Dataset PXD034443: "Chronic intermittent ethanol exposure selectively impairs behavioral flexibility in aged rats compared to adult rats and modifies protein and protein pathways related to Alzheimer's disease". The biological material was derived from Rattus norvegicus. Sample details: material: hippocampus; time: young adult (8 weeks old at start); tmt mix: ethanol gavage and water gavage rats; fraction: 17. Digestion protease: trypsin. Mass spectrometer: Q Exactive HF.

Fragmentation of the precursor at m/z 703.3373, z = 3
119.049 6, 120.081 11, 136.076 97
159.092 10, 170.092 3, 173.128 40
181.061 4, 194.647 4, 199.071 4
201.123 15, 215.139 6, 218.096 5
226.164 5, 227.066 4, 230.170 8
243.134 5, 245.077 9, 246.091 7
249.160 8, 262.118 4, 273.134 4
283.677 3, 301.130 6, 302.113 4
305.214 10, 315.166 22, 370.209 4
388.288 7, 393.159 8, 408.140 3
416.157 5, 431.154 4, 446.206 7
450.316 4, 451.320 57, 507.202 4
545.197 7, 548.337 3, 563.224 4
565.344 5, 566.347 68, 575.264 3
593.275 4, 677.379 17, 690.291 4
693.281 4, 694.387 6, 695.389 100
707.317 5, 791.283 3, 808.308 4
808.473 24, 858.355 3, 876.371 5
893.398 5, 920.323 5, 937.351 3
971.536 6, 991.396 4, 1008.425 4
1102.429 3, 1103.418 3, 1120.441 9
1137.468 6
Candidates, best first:
* TVNMFNWDEYIEDK[TMTpro] [0.99]
Modified residues: a TMTpro tag on K14
Theoretical neutral mass: 2106.9893 Da
Error: +0.4 ppm
Measured neutral mass: 2106.990 Da
Interpreted peaks:
  451.320 y(1)
  226.164 y(1)^2
  566.347 y(2)
  283.677 y(2)^2
  695.389 y(3)
  808.473 y(4)
  971.536 y(5)
  201.123 b(2)
  315.166 b(3)
  446.206 b(4)
  593.275 b(5)
  707.317 b(6)
  893.398 b(7)
  1008.425 b(8)
  1137.468 b(9)
  548.337 y(2)-H2O
  677.379 y(3)-H2O
  575.264 b(5)-H2O
  690.291 b(6)-NH3
  876.371 b(7)-NH3
  991.396 b(8)-NH3
  1120.441 b(9)-NH3
  173.128 a(2)
  215.139 IE-CO internal
  218.096 NM-CO internal
  227.066 DE-H2O internal
  243.134 IE internal
  245.077 DE internal
  246.091 NM internal
  262.118 FN internal
  273.134 NW-CO internal
  301.130 NW internal
  302.113 WD internal
  393.159 NMF internal
  408.140 DEY internal
  416.157 NWD internal
  431.154 WDE internal
  507.202 NMFN internal
  545.197 NWDE internal
  563.224 FNWD internal
  120.081 Imm-F
  136.076 Imm-Y
  159.092 Imm-W
  305.214 tag ion